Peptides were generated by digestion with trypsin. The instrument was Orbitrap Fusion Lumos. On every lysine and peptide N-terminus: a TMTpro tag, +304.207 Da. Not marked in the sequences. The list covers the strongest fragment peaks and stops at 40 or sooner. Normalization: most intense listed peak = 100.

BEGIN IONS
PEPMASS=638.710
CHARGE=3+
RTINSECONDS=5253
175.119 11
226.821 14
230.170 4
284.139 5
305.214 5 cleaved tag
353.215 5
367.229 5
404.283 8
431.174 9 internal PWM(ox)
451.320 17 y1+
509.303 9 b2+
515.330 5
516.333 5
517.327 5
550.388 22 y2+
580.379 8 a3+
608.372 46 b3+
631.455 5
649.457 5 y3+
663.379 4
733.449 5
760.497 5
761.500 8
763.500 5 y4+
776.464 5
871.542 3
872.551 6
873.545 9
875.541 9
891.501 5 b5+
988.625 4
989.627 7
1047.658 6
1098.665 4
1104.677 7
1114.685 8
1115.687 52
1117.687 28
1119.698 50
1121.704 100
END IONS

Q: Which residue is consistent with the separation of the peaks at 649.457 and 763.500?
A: Delta = 114.043; match: asparagine (N) (residue mass 114.043).

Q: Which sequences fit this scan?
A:
1. FGVPWM(ox)INVVK (confidence 99%)

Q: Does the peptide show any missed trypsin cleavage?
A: Zero missed sites.